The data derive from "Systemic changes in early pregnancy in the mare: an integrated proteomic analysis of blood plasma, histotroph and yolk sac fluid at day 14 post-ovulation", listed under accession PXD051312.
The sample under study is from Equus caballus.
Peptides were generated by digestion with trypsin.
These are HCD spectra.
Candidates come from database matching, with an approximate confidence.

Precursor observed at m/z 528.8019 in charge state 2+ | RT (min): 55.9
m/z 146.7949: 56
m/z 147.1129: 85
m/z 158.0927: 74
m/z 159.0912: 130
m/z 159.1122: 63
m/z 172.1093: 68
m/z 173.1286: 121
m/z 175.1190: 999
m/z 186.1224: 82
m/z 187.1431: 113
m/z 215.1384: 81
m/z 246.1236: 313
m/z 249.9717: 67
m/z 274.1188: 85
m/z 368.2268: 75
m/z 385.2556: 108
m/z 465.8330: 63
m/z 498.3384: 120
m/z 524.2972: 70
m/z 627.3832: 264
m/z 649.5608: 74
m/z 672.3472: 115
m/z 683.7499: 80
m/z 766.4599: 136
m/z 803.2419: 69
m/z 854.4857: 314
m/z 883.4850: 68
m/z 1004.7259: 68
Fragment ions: 158.0927: y1-NH3; 159.0912: imm W; 175.1190: y1; 246.1236: a2; 274.1188: b2; 368.2268: y3-NH3; 385.2556: y3; 498.3384: y4; 627.3832: y5; 672.3472: b5; 766.4599: y6-NH3
Peptide: SWRELPLR, probability 0.99
PTMs: none
Molecular formula: C48H77N15O12
Calculated mass: 1055.5876 Da
Residues whose order the peaks leave open: S1-W2, P6-L7